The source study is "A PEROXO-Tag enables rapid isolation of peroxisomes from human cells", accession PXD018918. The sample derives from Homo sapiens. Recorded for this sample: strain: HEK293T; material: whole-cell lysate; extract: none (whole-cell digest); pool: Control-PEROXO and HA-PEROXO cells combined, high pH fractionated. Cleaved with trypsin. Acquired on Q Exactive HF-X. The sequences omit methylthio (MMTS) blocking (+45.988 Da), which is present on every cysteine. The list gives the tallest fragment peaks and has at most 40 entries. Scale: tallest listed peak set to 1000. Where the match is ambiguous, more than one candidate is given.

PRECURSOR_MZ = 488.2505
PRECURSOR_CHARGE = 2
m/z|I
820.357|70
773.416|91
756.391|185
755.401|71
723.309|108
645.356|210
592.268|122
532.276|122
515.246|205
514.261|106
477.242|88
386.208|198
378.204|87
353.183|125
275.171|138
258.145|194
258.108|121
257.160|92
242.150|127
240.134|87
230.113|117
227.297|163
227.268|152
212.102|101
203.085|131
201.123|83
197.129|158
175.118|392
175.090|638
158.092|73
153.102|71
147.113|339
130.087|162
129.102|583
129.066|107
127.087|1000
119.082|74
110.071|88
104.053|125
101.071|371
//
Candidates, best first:
* AMQIQEQK 99%
PTMs: none | Formula: C40H70N12O14S | Calculated monoisotopic mass: 974.4855 Da | Intensity explained: 59% | Bond coverage: 5 of 7 | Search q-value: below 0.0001 | Protein: Structural maintenance of chromosomes protein 4 (SMC4, Q9NTJ3) | Neutral mass: 974.486 Da | Order not fixed by the main ion series: A1-M2, Q5-E6
Peaks accounted for: a2 (175.090), y1-H2O (129.102), imm. Q (101.071), y1 (147.113), y5 (645.356), y4-NH3 (515.246), y3-H2O (386.208), y2-NH3 (258.145), y6-NH3 (756.391), y1-NH3 (130.087), y2 (275.171), b2 (203.085), internal-QI (242.150), imm. M (104.053), y4 (532.276), internal-QE (258.108), internal-QE-CO (230.113), y4-H2O (514.261), y2-H2O (257.160), y6 (773.416), y6-H2O++ (378.204), y6-H2O (755.401)